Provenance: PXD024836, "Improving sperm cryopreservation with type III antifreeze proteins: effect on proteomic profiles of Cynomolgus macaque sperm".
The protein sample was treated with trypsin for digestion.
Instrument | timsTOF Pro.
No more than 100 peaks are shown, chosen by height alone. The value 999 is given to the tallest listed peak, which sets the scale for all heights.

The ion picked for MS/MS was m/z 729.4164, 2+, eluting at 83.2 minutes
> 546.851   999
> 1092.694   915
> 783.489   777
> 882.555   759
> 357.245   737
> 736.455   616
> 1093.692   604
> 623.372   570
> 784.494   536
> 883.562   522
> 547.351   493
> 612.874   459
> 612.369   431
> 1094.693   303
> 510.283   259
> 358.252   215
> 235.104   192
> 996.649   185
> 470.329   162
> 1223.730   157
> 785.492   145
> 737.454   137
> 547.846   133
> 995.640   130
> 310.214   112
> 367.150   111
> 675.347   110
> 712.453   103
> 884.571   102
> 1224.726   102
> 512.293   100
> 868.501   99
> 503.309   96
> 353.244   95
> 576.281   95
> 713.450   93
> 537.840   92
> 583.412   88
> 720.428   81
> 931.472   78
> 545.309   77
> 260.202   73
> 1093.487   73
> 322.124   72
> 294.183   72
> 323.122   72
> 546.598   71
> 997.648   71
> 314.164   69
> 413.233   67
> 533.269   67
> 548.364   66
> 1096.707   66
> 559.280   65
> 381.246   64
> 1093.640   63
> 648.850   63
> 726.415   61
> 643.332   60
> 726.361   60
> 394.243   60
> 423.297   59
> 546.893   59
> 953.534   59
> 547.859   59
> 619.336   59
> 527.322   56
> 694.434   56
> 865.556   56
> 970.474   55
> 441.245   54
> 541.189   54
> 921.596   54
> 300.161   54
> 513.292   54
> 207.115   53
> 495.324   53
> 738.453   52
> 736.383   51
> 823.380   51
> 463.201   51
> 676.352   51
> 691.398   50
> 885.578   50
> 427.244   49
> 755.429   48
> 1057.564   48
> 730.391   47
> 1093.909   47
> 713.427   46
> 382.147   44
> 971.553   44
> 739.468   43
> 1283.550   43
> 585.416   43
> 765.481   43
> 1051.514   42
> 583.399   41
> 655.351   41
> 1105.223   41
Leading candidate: SFMPIVAELIPLK
P(correct): 0.99
Mods: none; Chemical formula: C70H116N14O17S; Theoretical neutral mass: 1456.8364 Da; Share of listed intensity explained: 67%; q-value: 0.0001; Measured neutral mass: 1456.818 Da; Specificity: one end was not made by the enzyme; Order taken from the database: S1-F2, P11-K13
Ion assignments: 357.25 = y(3) | 470.33 = y(4) | 583.41 = y(5) | 712.45 = y(6) | 783.49 = y(7) | 882.56 = y(8) | 995.64 = y(9) | 1092.69 = y(10) | 546.85 = y(10)++ | 1223.73 = y(11) | 612.37 = y(11)++ | 235.10 = b(2) | 463.20 = b(4) | 576.28 = b(5) | 675.35 = b(6) | 765.48 = y(7)-H2O | 537.84 = y(10)-H2O++ | 381.25 = internal-PIVA | 413.23 = internal-IVAE | 441.25 = internal-MPIV | 510.28 = internal-PIVAE | 623.37 = internal-PIVAEL | 547.35 = y(10)++ isotope | 612.87 = y(11)++ isotope | 676.35 = b(6) isotope | 784.49 = y(7) isotope | 785.49 = y(7) 2nd isotope | 883.56 = y(8) isotope | 884.57 = y(8) 2nd isotope | 885.58 = y(8) 3rd isotope | 1093.69 = y(10) isotope | 1094.69 = y(10) 2nd isotope | 1224.73 = y(11) isotope